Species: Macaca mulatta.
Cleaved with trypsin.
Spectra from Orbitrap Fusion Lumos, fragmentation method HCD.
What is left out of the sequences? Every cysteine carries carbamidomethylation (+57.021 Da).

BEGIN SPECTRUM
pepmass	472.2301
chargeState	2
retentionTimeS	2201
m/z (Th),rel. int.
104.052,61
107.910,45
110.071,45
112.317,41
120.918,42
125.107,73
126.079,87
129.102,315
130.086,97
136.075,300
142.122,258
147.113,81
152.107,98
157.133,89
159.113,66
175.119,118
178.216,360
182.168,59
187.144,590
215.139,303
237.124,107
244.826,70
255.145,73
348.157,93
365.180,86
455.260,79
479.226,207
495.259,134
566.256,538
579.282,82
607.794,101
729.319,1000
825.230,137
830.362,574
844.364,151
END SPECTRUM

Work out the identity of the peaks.
- y1 +K, 147.113
- y2 +W[Dioxidation], 365.180
- y3 +N, 479.226
- y4 +S, 566.256
- y5 +Y, 729.319
- y6 +T, 830.362
- b2 +LT, 215.139
- b5 +YSN, 579.282
- y1-H2O, 129.102
- y1-NH3, 130.086
- y2-NH3, 348.157
- a2, 187.144
- immonium Y, 136.075

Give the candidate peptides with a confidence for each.
* LTYSNW[Dioxidation]K, 90%

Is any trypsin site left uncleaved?
None.

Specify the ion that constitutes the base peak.
m/z 729.319 is y5: the last 5 residues (YSNWK), charge 1+.